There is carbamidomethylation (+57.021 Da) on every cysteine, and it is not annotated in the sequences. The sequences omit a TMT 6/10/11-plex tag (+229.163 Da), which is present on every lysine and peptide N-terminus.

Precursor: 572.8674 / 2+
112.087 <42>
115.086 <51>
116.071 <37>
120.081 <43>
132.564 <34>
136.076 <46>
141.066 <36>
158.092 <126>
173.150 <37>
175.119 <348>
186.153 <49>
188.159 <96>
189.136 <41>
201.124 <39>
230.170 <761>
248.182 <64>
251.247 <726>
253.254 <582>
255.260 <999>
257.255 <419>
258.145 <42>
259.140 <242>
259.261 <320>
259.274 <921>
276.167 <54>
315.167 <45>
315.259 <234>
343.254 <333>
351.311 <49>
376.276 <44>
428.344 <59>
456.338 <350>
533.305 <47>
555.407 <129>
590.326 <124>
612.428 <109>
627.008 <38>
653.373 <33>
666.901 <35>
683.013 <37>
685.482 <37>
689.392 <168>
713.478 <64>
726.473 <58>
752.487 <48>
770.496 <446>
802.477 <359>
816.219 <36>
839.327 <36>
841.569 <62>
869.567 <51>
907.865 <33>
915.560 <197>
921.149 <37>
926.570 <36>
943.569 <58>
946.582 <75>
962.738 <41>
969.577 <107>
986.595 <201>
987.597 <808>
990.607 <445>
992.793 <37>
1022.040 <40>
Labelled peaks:
ion	m/z
y1 +R	175.119
y2 +T	276.167
y5 +TGV	533.305
y6 +G	590.326
y7 +V	689.392
y8 +L	802.477
b1 +L	343.254
b2 +L	456.338
b3 +V	555.407
b4 +G	612.428
b5 +T	713.478
b6 +G	770.496
b7 +V	869.567
y1-NH3	158.092
y2-NH3	259.140
b6-H2O	752.487
a1	315.259
a2	428.344
a5	685.482
a7	841.569
VGT internal	258.145
VGTG internal	315.167
R-NH3 immonium	112.087
whole tag	230.170
Assignment: LLVGTGVTR, 0.99
Monoisotopic mass: 1143.7178 Da
Mass error: +2.1 ppm
Matched intensity: 38%
Cleavages seen: 8 of 8
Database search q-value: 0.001
Protein match: Rab GDP dissociation inhibitor (MGAL_10B006587, A0A8B6BG90)
Observed mass: 1143.720 Da
Order taken from the database: none

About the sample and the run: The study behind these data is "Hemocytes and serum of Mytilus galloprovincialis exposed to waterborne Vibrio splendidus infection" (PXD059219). Species: Mytilus galloprovincialis. Sample details: run type: fraction series; material: hemocytes; tmt mix: 5 control and 5 Vibrio splendidus infected pools; fraction: high pH fraction 8. Proteins were proteolysed with trypsin. The experiment used LTQ Orbitrap Elite as its mass spectrometer.